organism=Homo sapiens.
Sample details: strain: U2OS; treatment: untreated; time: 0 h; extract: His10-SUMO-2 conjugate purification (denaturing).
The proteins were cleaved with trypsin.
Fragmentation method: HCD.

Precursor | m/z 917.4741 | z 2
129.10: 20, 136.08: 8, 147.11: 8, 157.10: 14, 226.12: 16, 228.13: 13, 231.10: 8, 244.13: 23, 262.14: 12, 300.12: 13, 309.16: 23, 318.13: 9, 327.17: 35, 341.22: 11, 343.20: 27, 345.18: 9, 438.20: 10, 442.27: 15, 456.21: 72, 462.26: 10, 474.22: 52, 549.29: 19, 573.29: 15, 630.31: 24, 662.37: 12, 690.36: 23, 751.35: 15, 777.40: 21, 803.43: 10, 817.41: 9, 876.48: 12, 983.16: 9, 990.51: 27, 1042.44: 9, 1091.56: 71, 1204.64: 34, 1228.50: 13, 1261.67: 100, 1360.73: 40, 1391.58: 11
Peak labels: 129.10 is a(1), 147.11 is y(1), 157.10 is b(1), 226.12 is b(2)-H2O, 231.10 is int TE, 244.13 is b(2), 262.14 is y(2), 300.12 is int STE-H2O, 318.13 is int STE, 327.17 is b(3)-H2O, 343.20 is y(3)-H2O, 345.18 is b(3), 456.21 is b(4)-H2O, 462.26 is y(4), 474.22 is b(4), 549.29 is y(5), 573.29 is b(5), 630.31 is b(6), 662.37 is y(6), 777.40 is y(7), 990.51 is y(9), 1091.56 is y(10), 1204.64 is y(11), 1261.67 is y(12), 1360.73 is y(13)
Proposed sequence: (+43.01)-ISTEVGITNVDLSTVDK
Estimated probability: 0.99
Mods: carbamylation on the N-terminus | Calculated mass: 1832.9367 Da | Precursor error: -1.7 ppm | Share of listed intensity explained: 78% | Cleavages seen: 14 of 16 | Species: Homo sapiens | Observed mass: 1832.934 Da | Stretches of unproven order: N9-V10, T14-V15